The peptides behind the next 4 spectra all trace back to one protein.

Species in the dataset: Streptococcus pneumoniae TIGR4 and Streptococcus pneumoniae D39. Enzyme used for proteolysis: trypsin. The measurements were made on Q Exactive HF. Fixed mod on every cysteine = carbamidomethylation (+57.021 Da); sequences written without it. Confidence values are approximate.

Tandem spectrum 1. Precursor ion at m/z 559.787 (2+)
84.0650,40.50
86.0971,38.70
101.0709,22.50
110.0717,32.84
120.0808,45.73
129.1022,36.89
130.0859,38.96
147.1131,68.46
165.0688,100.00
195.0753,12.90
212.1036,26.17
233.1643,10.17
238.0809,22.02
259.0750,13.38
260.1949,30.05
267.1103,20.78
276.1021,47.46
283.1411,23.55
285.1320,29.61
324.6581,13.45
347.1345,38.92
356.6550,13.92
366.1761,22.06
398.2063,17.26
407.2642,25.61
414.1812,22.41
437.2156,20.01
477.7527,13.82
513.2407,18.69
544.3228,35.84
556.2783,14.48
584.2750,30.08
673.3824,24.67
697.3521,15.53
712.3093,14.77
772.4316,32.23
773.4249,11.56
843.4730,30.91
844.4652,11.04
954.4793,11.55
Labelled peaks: 147.1131 is y1+, 260.1949 is y2+, 407.2642 is y3+, 544.3228 is y4+, 772.4316 is y6+, 843.4730 is y7+, 276.1021 is b2+, 347.1345 is b3+, 712.3093 is b6+, 356.6550 is b6++, 129.1022 is y1-H2O+, 130.0859 is y1-NH3+, 477.7527 is y8-NH3++, 212.1036 is b2-CH4SO+, 259.0750 is b2-NH3+, 283.1411 is b3-CH4SO+, 267.1103 is internal-EH, 285.1320 is internal-HF, 366.1761 is internal-VEH, 437.2156 is internal-AVEH, 513.2407 is internal-VEHF, 86.0971 is imm L/I, 101.0709 is imm Q, 110.0717 is imm H, 120.0808 is imm F
Best hit: M[Oxidation]QAVEHFIK
Conf.: secure, 99%
Alternatives: nothing close

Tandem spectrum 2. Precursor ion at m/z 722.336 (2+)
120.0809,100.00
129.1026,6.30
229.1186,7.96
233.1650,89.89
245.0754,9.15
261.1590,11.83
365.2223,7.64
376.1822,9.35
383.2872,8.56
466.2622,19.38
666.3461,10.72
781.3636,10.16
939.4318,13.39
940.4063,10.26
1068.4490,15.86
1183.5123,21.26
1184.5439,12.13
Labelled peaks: 365.2223 is y3+, 466.2622 is y4+, 666.3461 is y6+, 781.3636 is y7+, 939.4318 is y9+, 1183.5123 is y11+, 261.1590 is b2+, 376.1822 is b3+, 129.1026 is y1-H2O+, 233.1650 is a2+, 229.1186 is internal-ID, 245.0754 is internal-DE, 120.0809 is imm F
Best hit: FIDEGTDAETAFK
Conf.: secure, 99%
Alternatives: nothing close

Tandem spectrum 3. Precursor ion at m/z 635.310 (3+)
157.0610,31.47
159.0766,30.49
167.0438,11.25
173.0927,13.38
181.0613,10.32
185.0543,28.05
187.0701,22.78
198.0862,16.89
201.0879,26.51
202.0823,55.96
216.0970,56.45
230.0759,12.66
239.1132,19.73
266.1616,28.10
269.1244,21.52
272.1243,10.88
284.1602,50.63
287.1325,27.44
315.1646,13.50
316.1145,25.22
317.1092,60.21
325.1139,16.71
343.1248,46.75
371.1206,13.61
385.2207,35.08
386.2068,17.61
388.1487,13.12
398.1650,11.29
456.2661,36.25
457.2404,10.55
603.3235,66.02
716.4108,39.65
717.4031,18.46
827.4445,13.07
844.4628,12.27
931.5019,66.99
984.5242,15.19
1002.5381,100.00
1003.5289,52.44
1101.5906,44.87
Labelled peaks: 385.2207 is y3+, 603.3235 is y5+, 716.4108 is y6+, 844.4628 is y7+, 931.5019 is y8+, 1002.5381 is y9+, 202.0823 is b2+, 317.1092 is b3+, 388.1487 is b4+, 266.1616 is y2-H2O+, 827.4445 is y7-NH3+, 984.5242 is y9-H2O+, 185.0543 is b2-NH3+, 371.1206 is b4-NH3+, 159.0766 is internal-AS, 173.0927 is internal-AT, 187.0701 is internal-DA, 198.0862 is internal-SQ-H2O, 201.0879 is internal-AE, 216.0970 is internal-SQ, 230.0759 is internal-ND, 239.1132 is internal-TH, 272.1243 is internal-AEA, 315.1646 is internal-SQV, 316.1145 is internal-DAE, 386.2068 is internal-ASQV
Best hit: SNDAEASQVASQIFATHK
Conf.: secure, 99%
Alternatives: nothing close

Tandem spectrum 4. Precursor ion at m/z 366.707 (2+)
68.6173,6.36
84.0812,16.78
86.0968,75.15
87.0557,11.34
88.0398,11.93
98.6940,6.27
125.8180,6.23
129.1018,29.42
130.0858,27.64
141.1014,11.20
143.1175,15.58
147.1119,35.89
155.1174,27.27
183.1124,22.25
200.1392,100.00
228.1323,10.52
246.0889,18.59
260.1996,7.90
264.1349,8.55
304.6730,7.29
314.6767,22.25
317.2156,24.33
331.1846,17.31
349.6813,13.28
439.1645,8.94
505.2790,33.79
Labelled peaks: 147.1119 is y1+, 260.1996 is y2+, 317.2156 is y3+, 505.2790 is y5+, 228.1323 is b2+, 129.1018 is y1-H2O+, 130.0858 is y1-NH3+, 87.0557 is a1+, 200.1392 is a2+, 246.0889 is internal-GMG, 84.0812 is imm K-NH3, 86.0968 is imm L/I
Best hit: NIGMGIK
Conf.: probable, 90%
Alternatives: nothing close

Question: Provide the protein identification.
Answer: Aminopeptidase (pepN, A0A0H2ZN13, Streptococcus pneumoniae).

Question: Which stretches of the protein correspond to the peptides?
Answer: MQAVEHFIK (1-9), FIDEGTDAETAFK (595-607), SNDAEASQVASQIFATHK (647-664), NIGMGIK (816-822).

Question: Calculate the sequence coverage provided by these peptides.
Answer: Of 848 residues, they cover 47 (6%).